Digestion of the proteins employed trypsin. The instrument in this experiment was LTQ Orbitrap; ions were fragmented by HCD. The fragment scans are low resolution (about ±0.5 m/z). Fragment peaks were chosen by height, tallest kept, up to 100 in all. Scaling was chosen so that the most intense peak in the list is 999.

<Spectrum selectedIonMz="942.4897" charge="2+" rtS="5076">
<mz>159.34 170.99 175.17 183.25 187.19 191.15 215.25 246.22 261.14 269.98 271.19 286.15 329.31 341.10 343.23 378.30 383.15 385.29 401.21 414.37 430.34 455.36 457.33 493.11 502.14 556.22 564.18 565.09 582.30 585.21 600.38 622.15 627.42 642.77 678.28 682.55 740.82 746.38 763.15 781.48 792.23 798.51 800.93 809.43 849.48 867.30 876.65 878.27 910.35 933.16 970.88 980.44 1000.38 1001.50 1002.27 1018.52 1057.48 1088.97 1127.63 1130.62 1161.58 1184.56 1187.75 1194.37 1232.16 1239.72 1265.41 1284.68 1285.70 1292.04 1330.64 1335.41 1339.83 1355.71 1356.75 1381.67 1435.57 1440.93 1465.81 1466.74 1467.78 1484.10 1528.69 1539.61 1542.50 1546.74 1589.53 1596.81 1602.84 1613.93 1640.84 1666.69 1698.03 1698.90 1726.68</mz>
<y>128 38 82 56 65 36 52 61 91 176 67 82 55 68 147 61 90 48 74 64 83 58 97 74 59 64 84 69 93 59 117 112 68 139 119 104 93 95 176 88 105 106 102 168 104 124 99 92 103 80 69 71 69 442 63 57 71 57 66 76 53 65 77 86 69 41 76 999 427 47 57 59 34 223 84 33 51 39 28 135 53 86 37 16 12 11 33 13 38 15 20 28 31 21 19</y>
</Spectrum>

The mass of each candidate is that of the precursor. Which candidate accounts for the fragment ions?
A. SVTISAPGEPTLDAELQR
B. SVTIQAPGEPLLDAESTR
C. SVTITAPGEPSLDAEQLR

Chosen: B (SVTIQAPGEPLLDAESTR). b and y ions matched to peaks: 9 for A, 17 for B and 10 for C.

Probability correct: 99%
Identified fragments:
| m/z | ion |
|---|---|
| 175.17 | y1 |
| 678.28 | y6 |
| 1001.50 | y9 |
| 1130.62 | y10 |
| 1187.75 | y11 |
| 1284.68 | y12 |
| 642.77 | y12++ |
| 1355.71 | y13 |
| 1596.81 | y15 |
| 1698.03 | y16 |
| 849.48 | y16++ |
| 187.19 | b2 |
| 401.21 | b4 |
| 600.38 | b6 |
| 980.44 | b10 |
| 1465.81 | y14-H2O |
| 1466.74 | y14-NH3 |
| 383.15 | b4-H2O |
| 582.30 | b6-H2O |
| 1285.70 | y12 M+1 |
| 1356.75 | y13 M+1 |
| 1467.78 | y14-NH3 M+1 |
| 1698.90 | y16 M+1 |